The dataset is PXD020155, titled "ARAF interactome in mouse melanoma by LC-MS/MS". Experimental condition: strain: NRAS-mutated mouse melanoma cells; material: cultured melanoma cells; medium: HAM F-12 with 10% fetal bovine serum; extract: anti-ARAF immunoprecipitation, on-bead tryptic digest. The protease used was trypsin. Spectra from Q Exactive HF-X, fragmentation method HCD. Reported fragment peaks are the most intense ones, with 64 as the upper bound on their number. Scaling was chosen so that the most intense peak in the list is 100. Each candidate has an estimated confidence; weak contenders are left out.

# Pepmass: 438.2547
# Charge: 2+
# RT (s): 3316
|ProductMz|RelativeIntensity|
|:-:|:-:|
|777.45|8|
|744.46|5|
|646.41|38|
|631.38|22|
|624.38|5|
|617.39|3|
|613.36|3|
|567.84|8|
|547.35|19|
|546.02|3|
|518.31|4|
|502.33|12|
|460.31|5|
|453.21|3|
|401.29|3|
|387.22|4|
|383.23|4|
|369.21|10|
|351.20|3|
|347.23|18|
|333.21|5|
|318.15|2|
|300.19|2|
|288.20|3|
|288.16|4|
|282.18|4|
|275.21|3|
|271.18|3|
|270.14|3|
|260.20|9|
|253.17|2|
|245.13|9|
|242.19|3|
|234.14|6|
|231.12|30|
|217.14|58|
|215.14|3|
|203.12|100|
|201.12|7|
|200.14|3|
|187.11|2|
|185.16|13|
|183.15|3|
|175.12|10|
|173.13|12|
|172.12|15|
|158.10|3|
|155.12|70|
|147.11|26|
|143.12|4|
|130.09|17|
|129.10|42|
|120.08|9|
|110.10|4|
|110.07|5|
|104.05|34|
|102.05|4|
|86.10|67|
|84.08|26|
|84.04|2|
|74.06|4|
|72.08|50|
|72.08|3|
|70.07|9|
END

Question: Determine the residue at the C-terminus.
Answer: Arginine, written R.

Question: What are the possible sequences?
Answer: MLETILR (0.99)

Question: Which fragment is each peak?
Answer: 86.10 is imm. L/I; 217.14 is a2; 104.05 is imm. M; 631.38 is y5; 502.33 is y4; 175.12 is y1; 245.13 is b2; 744.46 is y6; 74.06 is imm. T; 102.05 is imm. E; 401.29 is y3; 288.20 is y2; 271.18 is y2-NH3; 613.36 is y5-H2O; 84.04 is imm. E-H2O
Looks chimeric with: VMVSISLK (2+), giving 147.11 is y1; 231.12 is b2; 260.20 is y2; 347.23 is y3; 460.31 is y4; 547.35 is y5; 646.41 is y6; 777.45 is y7